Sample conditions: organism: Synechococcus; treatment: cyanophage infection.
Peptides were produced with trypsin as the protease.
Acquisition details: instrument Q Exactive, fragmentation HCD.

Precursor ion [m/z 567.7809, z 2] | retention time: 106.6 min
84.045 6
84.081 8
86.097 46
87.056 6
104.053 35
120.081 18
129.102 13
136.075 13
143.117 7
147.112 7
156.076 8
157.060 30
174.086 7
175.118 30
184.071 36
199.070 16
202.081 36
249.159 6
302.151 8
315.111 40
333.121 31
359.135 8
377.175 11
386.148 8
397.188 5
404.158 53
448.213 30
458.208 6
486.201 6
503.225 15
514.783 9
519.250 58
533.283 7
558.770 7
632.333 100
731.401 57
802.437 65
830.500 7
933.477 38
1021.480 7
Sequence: [+57.0215]-GSMAVLAASDR
Match probability: 0.75
Precursor neutral mass: 1133.547 Da
Matched peaks: 86.097 L/I immonium, 87.056 a1, 104.053 M immonium, 174.086 a2, 175.118 y1, 184.071 b2-H2O, 202.081 b2, 302.151 internal MAV, 315.111 b3-H2O, 333.121 b3, 377.175 y3, 386.148 b4-H2O, 404.158 b4, 448.213 y4, 503.225 b5, 519.250 y5, 558.770 precursor-H2O^2, 632.333 y6, 731.401 y7, 802.437 y8, 933.477 y9